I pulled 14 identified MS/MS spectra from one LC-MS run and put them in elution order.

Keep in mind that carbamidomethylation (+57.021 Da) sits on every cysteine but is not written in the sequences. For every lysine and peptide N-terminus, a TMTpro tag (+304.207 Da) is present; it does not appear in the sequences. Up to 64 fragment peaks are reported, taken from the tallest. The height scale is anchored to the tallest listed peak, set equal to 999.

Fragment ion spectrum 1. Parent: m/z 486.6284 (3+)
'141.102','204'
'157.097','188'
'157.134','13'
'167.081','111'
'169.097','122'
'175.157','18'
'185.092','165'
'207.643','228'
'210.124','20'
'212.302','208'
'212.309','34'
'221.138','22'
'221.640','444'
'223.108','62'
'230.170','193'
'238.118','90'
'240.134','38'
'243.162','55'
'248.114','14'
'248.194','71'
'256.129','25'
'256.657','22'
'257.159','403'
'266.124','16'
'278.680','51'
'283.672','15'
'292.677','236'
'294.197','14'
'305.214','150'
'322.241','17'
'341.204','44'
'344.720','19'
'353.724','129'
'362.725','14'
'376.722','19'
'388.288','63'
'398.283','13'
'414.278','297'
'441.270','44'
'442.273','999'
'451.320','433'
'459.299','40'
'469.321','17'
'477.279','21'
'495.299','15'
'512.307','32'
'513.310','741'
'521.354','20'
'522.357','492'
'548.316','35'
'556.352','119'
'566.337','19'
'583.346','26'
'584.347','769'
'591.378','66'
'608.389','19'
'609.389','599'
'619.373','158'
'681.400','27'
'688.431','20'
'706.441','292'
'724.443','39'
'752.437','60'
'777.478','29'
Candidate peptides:
- HAAPAPSAK (confident, 99%)
Source protein: Dihydropyrimidinase-related protein 1 (Crmp1, Q62950)
Identified fragments:
ion	m/z
y1	451.32
y2	522.36
y3	609.39
y4	706.44
y4^2+	353.72
y5	777.48
b1	442.27
b1^2+	221.64
b2	513.31
b2^2+	257.16
b3	584.35
b3^2+	292.68
b4	681.40
b4^2+	341.20
b5	752.44
b5^2+	376.72
y3-H2O	591.38
y4-H2O	688.43
y4-H2O^2+	344.72
b2-H2O	495.30
b3-H2O	566.34
b3-H2O^2+	283.67
a1	414.28
a3	556.35
a5	724.44
internal-AP-CO	141.10
internal-PS-CO	157.10
internal-PS-H2O	167.08
internal-AP	169.10
internal-PS	185.09
internal-APS-H2O	238.12
internal-AAP	240.13
internal-APS	256.13
whole tag	305.21

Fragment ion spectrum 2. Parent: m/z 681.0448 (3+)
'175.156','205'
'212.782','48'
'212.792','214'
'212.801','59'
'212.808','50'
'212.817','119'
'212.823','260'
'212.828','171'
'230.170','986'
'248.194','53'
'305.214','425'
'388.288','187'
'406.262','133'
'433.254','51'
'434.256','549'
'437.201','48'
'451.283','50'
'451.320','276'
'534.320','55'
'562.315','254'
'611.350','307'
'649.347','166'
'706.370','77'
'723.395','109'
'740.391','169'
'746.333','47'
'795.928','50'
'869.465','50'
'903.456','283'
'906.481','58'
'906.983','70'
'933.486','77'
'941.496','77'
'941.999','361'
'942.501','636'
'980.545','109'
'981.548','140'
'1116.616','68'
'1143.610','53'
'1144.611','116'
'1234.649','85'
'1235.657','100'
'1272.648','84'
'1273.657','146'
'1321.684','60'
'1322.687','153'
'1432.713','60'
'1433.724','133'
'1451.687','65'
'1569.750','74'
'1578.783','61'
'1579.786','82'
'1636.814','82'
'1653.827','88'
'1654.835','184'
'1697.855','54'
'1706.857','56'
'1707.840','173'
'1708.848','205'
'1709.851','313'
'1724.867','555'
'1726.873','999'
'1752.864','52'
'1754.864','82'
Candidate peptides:
- EQSGKYECK (confident, 99%)
Source protein: Limbic system-associated membrane protein (Lsamp, Q62813)
Identified fragments:
ion	m/z
y1	451.32
y2	611.35
y3	740.39
y4	903.46
b1	434.26
b2	562.32
b3	649.35
b4	706.37
y8-NH3^2+	795.93
a1	406.26
a2	534.32
whole tag	305.21

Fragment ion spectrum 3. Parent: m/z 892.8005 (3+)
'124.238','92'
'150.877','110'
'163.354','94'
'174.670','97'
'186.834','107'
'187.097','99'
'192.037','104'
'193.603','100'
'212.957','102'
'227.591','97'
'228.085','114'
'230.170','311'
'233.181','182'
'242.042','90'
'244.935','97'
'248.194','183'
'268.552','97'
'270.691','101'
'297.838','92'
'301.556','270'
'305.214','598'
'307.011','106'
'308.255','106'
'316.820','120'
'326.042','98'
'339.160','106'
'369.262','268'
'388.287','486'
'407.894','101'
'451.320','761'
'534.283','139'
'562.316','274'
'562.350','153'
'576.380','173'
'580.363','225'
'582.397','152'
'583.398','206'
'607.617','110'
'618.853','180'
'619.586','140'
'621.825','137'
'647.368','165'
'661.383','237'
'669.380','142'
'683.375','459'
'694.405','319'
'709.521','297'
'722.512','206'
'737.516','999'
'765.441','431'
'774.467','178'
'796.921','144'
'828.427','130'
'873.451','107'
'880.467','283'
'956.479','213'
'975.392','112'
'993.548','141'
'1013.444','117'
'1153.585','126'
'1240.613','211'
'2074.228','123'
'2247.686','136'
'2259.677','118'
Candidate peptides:
- KPCQNEASCIDANEK (confident, 99%)
Source protein: Delta and Notch-like epidermal growth factor-related receptor (Dner, A0A1W2Q656)
Identified fragments:
ion	m/z
y1	451.32
y2	580.36
y3	694.41
y4	765.44
y5	880.47
y6	993.55
y7	1153.59
y8	1240.61
b1	737.52
b1^2+	369.26
b5^2+	618.85
b6^2+	683.38
b11^2+	956.48
y2-H2O	562.35
a1	709.52
whole tag	305.21

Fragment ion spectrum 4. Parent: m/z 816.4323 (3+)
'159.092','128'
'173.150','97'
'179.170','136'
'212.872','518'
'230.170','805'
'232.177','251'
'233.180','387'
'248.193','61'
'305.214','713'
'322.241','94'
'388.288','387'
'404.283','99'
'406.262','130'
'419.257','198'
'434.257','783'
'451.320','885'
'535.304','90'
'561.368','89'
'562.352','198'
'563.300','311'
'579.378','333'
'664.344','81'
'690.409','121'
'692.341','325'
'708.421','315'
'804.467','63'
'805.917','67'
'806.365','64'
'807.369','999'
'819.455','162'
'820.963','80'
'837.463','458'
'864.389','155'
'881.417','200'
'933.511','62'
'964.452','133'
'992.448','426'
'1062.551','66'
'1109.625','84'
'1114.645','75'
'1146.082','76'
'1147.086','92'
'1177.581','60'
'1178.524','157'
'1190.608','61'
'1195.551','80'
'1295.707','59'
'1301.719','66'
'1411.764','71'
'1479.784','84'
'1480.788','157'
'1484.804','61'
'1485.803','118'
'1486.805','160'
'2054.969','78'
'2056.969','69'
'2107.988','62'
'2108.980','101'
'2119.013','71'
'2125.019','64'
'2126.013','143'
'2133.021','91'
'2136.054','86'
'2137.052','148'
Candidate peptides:
- EEEDGQWKEEQK (confident, 99%)
Source protein: Protein SEC13 homolog (Sec13, Q5XFW8)
Identified fragments:
ion	m/z
y1	451.32
y2	579.38
y3	708.42
y4	837.46
y8^2+	820.96
b1	434.26
b2	563.30
b3	692.34
b4	807.37
b5	864.39
b6	992.45
b7	1178.52
b8^2+	805.92
y2-H2O	561.37
y2-NH3	562.35
y3-H2O	690.41
y4-H2O	819.46
a1	406.26
a2	535.30
a3	664.34
a6	964.45
internal-GQWK	804.47
imm(W)	159.09
whole tag	305.21

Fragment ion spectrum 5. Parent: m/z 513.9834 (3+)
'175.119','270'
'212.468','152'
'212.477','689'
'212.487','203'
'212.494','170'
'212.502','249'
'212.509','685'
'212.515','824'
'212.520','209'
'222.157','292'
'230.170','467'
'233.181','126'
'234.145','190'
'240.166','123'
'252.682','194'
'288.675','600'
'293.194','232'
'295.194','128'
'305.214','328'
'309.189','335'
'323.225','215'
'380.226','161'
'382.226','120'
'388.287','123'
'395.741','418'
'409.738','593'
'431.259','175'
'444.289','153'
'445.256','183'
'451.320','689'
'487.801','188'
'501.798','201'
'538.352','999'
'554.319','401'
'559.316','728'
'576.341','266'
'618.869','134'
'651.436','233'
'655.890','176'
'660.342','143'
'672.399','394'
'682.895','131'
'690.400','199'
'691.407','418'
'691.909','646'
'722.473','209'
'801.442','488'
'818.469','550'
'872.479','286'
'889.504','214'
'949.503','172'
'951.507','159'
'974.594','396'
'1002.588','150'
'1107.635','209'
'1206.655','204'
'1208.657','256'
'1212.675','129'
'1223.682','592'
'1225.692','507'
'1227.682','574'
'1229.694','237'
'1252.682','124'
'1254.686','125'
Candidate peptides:
- RDLEALSK (confident, 99%)
Identified fragments:
ion	m/z
y1	451.32
y2	538.35
y3	651.44
y4	722.47
b2	576.34
b2^2+	288.68
b4	818.47
b4^2+	409.74
b5	889.50
b5^2+	445.26
b6	1002.59
b6^2+	501.80
b2-NH3	559.32
b3-NH3	672.40
b4-NH3	801.44
b5-NH3	872.48
a6	974.59
whole tag	305.21

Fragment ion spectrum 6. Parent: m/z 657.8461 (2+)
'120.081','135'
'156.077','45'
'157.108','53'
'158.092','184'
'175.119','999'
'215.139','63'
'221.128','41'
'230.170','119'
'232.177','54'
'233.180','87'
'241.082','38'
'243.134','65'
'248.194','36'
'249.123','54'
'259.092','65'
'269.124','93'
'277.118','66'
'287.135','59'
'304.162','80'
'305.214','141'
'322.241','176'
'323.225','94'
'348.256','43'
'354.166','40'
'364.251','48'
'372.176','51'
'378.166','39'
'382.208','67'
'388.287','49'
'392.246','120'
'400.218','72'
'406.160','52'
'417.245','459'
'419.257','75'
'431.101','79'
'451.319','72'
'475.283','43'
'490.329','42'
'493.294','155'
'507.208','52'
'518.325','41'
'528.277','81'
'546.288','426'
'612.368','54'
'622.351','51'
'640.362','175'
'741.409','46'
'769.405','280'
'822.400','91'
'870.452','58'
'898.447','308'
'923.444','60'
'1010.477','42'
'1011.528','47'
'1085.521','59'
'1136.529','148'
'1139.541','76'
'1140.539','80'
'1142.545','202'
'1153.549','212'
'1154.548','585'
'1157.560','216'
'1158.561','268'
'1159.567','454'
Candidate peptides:
- STFEELER (confident, 99%)
Identified fragments:
ion	m/z
y1	175.12
y2	304.16
y3	417.25
y4	546.29
y6	822.40
y7	923.44
b1	392.25
b2	493.29
b3	640.36
b4	769.41
b5	898.45
b6	1011.53
y1-H2O	157.11
y1-NH3	158.09
y2-NH3	287.14
y3-NH3	400.22
y4-H2O	528.28
b2-H2O	475.28
b3-H2O	622.35
a1	364.25
a3	612.37
a4	741.41
a5	870.45
internal-EL-CO	215.14
internal-TF-CO	221.13
internal-EE-H2O	241.08
internal-EL	243.13
internal-TF	249.12
internal-EE	259.09
internal-FE	277.12
internal-EEL-H2O	354.17
internal-EEL	372.18
internal-TFE	378.17
internal-FEE	406.16
internal-TFEE	507.21
imm(F)	120.08
whole tag	305.21

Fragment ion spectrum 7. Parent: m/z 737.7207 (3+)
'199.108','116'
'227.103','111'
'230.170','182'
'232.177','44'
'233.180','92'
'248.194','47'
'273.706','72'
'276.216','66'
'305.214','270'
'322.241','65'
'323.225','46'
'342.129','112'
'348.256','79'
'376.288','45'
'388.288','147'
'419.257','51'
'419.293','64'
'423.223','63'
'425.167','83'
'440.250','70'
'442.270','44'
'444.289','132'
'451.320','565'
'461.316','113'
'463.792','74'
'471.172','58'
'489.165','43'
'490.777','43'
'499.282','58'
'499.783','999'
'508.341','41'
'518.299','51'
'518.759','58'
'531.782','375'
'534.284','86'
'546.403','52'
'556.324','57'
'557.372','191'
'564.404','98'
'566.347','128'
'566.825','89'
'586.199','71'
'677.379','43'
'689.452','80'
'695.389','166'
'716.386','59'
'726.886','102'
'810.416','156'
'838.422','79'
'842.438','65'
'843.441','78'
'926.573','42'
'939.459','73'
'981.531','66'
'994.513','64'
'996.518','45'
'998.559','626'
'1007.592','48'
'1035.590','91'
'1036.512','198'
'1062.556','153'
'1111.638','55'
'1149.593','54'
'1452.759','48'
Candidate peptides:
- RIPM(+15.99)EDIPEDEDK (confident, 99%)
Source protein: 1-acyl-sn-glycerol-3-phosphate acyltransferase delta (Agpat4, Q924S1)
Identified fragments:
ion	m/z
y1	451.32
y2	566.35
y3	695.39
y4	810.42
y5	939.46
y6	1036.51
y6^2+	518.76
y7	1149.59
b1	461.32
b6	1062.56
b6^2+	531.78
y3-H2O	677.38
b2-NH3	557.37
b6-CH4SO	998.56
b7-CH4SO	1111.64
b10-CH4SO	1452.76
a2	546.40
precursor-CH4SO^3+	716.39
internal-PED	342.13
internal-PEDE	471.17
internal-PM(+15.99)ED	489.17
internal-PEDED	586.20
whole tag	305.21

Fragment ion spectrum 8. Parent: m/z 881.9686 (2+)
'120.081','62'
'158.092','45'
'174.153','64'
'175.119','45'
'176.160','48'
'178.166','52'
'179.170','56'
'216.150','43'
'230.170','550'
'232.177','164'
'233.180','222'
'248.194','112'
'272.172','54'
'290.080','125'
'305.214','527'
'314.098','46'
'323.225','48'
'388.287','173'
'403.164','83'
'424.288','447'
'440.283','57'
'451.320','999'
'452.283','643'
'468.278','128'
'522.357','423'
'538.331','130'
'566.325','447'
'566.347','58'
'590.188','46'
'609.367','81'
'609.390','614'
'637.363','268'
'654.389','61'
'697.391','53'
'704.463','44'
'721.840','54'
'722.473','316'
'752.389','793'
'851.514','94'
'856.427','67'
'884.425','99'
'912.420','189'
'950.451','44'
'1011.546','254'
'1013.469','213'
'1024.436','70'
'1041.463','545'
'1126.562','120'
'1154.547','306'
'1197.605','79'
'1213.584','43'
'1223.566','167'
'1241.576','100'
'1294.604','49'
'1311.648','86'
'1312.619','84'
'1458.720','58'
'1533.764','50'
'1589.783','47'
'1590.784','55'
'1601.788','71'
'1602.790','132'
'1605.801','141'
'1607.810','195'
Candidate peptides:
- FNADCELSAK (confident, 99%)
Source protein: Metaxin (Mtx3, A0ABK0LPS2)
Identified fragments:
ion	m/z
y1	451.32
y2	522.36
y3	609.39
y4	722.47
y5	851.51
y6	1011.55
y8	1197.61
y9	1311.65
b1	452.28
b2	566.33
b3	637.36
b4	752.39
b5	912.42
b6	1041.46
b7	1154.55
b8	1241.58
b9	1312.62
y4-H2O	704.46
b6-NH3	1024.44
b8-H2O	1223.57
b9-H2O	1294.60
a1	424.29
a2	538.33
a3	609.37
a5	884.43
a6	1013.47
a8	1213.58
internal-CE	290.08
internal-CEL	403.16
imm(F)	120.08
whole tag	305.21

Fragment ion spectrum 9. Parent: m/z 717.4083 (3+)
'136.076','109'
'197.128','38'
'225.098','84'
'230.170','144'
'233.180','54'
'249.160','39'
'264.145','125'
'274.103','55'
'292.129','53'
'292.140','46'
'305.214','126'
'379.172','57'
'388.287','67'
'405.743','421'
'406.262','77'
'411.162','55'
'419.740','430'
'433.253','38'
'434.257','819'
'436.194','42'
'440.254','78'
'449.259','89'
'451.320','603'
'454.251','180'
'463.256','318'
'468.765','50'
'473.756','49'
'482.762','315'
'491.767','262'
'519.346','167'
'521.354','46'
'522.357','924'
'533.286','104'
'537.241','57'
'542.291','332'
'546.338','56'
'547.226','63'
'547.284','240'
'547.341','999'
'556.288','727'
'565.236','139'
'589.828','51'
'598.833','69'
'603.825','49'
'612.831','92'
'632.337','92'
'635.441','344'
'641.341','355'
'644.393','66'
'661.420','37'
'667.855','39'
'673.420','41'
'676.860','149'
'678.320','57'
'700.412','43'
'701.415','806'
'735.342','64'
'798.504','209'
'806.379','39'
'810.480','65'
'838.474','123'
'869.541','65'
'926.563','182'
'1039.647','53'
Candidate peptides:
- EIPGHSGEIGAYIAK (confident, 99%)
Source protein: Protein piccolo (Pclo, Q9JKS6)
Identified fragments:
ion	m/z
y1	451.32
y2	522.36
y3	635.44
y4	798.50
y5	869.54
y6	926.56
y7	1039.65
b1	434.26
b2	547.34
b3	644.39
b4	701.42
b5	838.47
b5^2+	419.74
b6^2+	463.26
b7^2+	491.77
b8^2+	556.29
b9^2+	612.83
b10^2+	641.34
b11^2+	676.86
b6-H2O^2+	454.25
b7-H2O^2+	482.76
b8-H2O^2+	547.28
b9-H2O^2+	603.83
b10-H2O^2+	632.34
b11-H2O^2+	667.86
a1	406.26
a2	519.35
a4	673.42
a5	810.48
internal-HS	225.10
internal-SGE	274.10
internal-GAY	292.13
internal-PGH	292.14
internal-PGHS	379.17
internal-HSGE	411.16
internal-PGHSG	436.19
internal-PGHSGE	565.24
imm(Y)	136.08
whole tag	305.21

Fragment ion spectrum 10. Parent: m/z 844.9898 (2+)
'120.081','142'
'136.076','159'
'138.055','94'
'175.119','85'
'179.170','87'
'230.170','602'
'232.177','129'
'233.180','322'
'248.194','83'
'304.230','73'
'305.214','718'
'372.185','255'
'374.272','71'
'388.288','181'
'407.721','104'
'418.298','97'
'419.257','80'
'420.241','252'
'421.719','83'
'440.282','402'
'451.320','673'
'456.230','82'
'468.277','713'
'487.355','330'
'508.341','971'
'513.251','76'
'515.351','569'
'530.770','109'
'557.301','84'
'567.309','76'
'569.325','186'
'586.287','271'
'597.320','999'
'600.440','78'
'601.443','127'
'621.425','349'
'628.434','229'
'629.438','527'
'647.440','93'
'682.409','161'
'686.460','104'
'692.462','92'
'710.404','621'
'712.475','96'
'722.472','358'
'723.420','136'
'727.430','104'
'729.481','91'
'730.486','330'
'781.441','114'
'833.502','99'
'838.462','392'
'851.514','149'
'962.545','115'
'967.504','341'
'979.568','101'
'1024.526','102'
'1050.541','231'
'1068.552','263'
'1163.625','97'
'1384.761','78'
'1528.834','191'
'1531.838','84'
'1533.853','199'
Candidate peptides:
- YELQETLGK (confident, 99%)
Source protein: non-specific serine/threonine protein kinase (Nuak1, D3ZQN8)
Identified fragments:
ion	m/z
y1	451.32
y2	508.34
y3	621.43
y4	722.47
y5	851.51
y6	979.57
b1	468.28
b2	597.32
b3	710.40
b4	838.46
b5	967.50
b6	1068.55
y5-H2O	833.50
y6-NH3	962.55
b6-H2O	1050.54
b7-H2O	1163.63
a1	440.28
a2	569.33
a3	682.41
imm(Y)	136.08
whole tag	305.21

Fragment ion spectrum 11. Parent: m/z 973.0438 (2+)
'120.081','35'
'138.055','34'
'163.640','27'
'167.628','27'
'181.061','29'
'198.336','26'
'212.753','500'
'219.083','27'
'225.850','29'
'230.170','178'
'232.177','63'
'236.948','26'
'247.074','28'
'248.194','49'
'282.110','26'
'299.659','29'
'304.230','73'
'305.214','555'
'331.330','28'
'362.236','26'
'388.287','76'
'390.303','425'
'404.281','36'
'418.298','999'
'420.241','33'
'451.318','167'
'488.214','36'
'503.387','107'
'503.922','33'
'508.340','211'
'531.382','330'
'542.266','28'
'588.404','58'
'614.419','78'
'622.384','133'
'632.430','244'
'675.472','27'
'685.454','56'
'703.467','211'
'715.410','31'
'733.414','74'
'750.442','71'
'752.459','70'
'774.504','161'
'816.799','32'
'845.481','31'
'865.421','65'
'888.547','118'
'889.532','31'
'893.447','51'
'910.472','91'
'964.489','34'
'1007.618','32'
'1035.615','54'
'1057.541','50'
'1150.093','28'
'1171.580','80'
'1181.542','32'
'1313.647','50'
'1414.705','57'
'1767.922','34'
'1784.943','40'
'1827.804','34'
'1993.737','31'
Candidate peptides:
- LITAANFCQNGK (confident, 99%)
Source protein: WD repeat-containing protein 44 (Wdr44, Q9R037)
Identified fragments:
ion	m/z
y1	451.32
y2	508.34
y3	622.38
y4	750.44
y5	910.47
y6	1057.54
y7	1171.58
y9	1313.65
y10	1414.71
b1	418.30
b2	531.38
b3	632.43
b4	703.47
b5	774.50
b6	888.55
b7	1035.62
y4-NH3	733.41
y5-NH3	893.45
b3-H2O	614.42
b4-H2O	685.45
a1	390.30
a2	503.39
a4	675.47
a7	1007.62
imm(F)	120.08
whole tag	305.21

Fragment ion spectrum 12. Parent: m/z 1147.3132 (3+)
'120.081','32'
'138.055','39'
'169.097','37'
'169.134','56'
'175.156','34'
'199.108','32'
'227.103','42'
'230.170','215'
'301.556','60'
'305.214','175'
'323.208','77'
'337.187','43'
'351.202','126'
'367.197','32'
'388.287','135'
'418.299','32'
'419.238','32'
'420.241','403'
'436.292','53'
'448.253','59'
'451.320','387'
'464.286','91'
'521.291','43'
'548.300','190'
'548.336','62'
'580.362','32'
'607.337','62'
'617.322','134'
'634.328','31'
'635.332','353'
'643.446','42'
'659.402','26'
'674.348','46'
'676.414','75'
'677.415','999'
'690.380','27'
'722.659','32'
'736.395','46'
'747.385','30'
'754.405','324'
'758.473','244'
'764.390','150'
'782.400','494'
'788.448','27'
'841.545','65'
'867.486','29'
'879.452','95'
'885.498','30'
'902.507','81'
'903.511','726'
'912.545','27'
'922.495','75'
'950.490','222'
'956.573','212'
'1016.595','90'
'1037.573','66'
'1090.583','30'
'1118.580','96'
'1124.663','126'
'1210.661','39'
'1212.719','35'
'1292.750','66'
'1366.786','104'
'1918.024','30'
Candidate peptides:
- DQSFPAPAPTPLKDPGPVIPEPEK (confident, 99%)
Source protein: Microtubule-associated protein 6 (Map6, Q63560)
Identified fragments:
ion	m/z
y1	451.32
y2	580.36
y3	677.42
y5	903.51
y6	1016.60
y8	1212.72
y10	1366.79
b1	420.24
b2	548.30
b3	635.33
b4	782.40
b5	879.45
b6	950.49
b8	1118.58
b14^2+	1037.57
y3-H2O	659.40
y4-H2O	788.45
y5-H2O	885.50
b3-H2O	617.32
b4-H2O	764.39
a3	607.34
a4	754.41
a6	922.50
a8	1090.58
internal-PA	169.10
internal-PT	199.11
internal-PE	227.10
internal-PAPA	337.19
internal-PGPV	351.20
internal-PAPT	367.20
internal-PGPVI	464.29
internal-KD	548.34
internal-PLK	643.45
internal-PLKD	758.47
internal-PTPLK	841.55
internal-PLKDPG	912.55
internal-PTPLKD	956.57
imm(F)	120.08
whole tag	305.21

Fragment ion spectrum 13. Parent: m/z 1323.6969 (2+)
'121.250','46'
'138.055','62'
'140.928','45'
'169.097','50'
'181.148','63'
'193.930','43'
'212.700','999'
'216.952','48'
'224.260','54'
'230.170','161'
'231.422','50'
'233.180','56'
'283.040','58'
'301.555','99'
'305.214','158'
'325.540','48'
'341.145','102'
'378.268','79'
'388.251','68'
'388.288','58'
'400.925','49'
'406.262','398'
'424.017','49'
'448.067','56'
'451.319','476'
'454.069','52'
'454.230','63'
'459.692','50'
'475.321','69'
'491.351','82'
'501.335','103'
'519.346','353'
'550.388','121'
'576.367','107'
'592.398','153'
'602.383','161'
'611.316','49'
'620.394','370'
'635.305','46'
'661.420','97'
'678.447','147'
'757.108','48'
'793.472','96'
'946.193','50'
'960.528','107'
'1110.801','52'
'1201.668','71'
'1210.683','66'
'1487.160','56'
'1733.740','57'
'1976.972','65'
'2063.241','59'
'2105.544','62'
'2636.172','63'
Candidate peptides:
- TLTPAGDLQETFSGMDQVK (confident, 99%)
Source protein: Presequence protease, mitochondrial (Pitrm1, A0A0G2K6D5)
Identified fragments:
ion	m/z
y1	451.32
y2	550.39
y3	678.45
y4	793.47
b1	406.26
b2	519.35
b3	620.39
b7	960.53
b9	1201.67
y3-NH3	661.42
b2-H2O	501.34
b3-H2O	602.38
a1	378.27
a2	491.35
a3	592.40
internal-PA	169.10
internal-PAGD	341.15
internal-PAGDL	454.23
whole tag	305.21

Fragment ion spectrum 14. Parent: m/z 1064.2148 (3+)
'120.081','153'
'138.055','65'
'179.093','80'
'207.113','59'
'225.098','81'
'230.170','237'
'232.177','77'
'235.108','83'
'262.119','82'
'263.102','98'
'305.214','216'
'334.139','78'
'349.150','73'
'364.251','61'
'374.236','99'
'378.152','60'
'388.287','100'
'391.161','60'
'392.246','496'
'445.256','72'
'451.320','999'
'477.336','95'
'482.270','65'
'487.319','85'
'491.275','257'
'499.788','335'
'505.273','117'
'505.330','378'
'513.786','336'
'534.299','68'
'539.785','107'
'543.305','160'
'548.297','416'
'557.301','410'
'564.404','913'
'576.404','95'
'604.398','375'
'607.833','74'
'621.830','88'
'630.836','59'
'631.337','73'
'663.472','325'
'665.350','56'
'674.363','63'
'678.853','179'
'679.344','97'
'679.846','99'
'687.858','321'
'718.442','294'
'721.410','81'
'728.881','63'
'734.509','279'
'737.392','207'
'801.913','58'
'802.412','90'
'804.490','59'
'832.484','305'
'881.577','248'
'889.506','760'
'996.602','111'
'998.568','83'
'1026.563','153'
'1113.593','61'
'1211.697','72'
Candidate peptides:
- SIVNNGHSFNVEFDDSQDFAVLK (confident, 99%)
Source protein: Carbonic anhydrase 2 (Ca2, P27139)
Identified fragments:
ion	m/z
y1	451.32
y2	564.40
y3	663.47
y4	734.51
y5	881.58
y6	996.60
y8	1211.70
b1	392.25
b2	505.33
b3	604.40
b4	718.44
b5	832.48
b6	889.51
b7	1026.56
b7^2+	513.79
b8	1113.59
b8^2+	557.30
b9^2+	630.84
b10^2+	687.86
b11^2+	737.39
b12^2+	801.91
b2-H2O	487.32
b7-NH3^2+	505.27
b8-H2O^2+	548.30
b9-H2O^2+	621.83
b10-H2O^2+	678.85
b10-NH3^2+	679.34
b11-NH3^2+	728.88
a1	364.25
a2	477.34
a3	576.40
a5	804.49
a7	998.57
internal-SF-CO	207.11
internal-HS	225.10
internal-SF	235.11
internal-FN	262.12
internal-FD	263.10
internal-DFA	334.14
internal-SFN	349.15
internal-QDF	391.16
imm(F)	120.08
whole tag	305.21
b9^2+ iso1	631.34
b10-NH3^2+ iso1	679.85
b12^2+ iso1	802.41

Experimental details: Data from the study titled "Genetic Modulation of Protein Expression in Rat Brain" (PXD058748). The analysed material came from Rattus norvegicus. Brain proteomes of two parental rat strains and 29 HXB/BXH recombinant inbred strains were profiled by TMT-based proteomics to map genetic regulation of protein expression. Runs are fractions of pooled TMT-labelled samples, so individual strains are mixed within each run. Sample details: material: whole brain. The digestion used trypsin. Which instrument and fragmentation? Orbitrap Fusion and HCD.